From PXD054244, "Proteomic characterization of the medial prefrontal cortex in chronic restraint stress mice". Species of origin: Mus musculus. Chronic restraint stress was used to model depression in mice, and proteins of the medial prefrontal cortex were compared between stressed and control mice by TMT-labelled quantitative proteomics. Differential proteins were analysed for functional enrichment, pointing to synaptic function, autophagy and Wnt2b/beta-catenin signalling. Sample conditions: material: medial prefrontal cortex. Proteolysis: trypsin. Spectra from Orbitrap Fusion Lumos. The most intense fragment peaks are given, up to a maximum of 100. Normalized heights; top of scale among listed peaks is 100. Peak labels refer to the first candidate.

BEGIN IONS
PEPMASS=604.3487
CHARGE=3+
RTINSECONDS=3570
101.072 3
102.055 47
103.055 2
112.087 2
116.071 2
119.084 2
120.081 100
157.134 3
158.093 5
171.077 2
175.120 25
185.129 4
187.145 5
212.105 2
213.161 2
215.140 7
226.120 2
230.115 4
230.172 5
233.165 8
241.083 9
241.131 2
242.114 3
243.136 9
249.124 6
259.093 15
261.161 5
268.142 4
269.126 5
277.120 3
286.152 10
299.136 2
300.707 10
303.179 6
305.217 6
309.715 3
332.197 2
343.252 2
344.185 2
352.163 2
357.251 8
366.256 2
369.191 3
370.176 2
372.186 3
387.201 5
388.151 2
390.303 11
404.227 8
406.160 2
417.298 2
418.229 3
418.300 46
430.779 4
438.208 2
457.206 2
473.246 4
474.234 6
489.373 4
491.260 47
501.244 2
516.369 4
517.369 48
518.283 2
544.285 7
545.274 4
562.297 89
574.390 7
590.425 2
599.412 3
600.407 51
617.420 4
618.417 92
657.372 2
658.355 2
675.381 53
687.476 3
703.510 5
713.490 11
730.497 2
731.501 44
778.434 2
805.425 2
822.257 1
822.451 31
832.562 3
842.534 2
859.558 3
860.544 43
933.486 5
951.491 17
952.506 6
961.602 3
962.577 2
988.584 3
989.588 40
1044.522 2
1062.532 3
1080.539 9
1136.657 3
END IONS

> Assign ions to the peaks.
| m/z | ion |
|---|---|
| 175.120 | y1 |
| 303.179 | y2 |
| 404.227 | y3 |
| 491.260 | y4 |
| 562.297 | y5 |
| 675.381 | y6 |
| 822.451 | y7 |
| 951.491 | y8 |
| 1080.539 | y9 |
| 418.300 | b1 |
| 517.369 | b2 |
| 618.417 | b3 |
| 731.501 | b4 |
| 860.544 | b5 |
| 989.588 | b6 |
| 1136.657 | b7 |
| 158.093 | y1-17 |
| 286.152 | y2-17 |
| 387.201 | y3-17 |
| 473.246 | y4-18 |
| 474.234 | y4-17 |
| 544.285 | y5-18 |
| 545.274 | y5-17 |
| 657.372 | y6-18 |
| 658.355 | y6-17 |
| 805.425 | y7-17 |
| 933.486 | y8-18 |
| 1062.532 | y9-18 |
| 600.407 | b3-18 |
| 713.490 | b4-18 |
| 842.534 | b5-18 |
| 390.303 | a1 |
| 489.373 | a2 |
| 590.425 | a3 |
| 703.510 | a4 |
| 157.134 | internal LA-28 |
| 185.129 | internal LA |
| 187.145 | internal TL-28 |
| 212.105 | internal TQ-18 |
| 215.140 | internal TL |
| 230.115 | internal TQ |
| 233.165 | internal FL-28 |
| 241.083 | internal EE-18 |
| 243.136 | internal LE |
| 249.124 | internal EF-28 |
| 259.093 | internal EE |
| 261.161 | internal FL |
| 277.120 | internal EF |
| 332.197 | internal FLA |
| 344.185 | internal TLE |
| 388.151 | internal EEF-18 |
| 406.160 | internal EEF |
| 101.072 | imm. Q |
| 102.055 | imm. E |
| 112.087 | imm. R-17 |
| 120.081 | imm. F |
| 305.217 | intact tag |

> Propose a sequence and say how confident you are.
(+304.21)-LVTLEEFLASTQR
Certainty: firm, 99%
Competing matches: none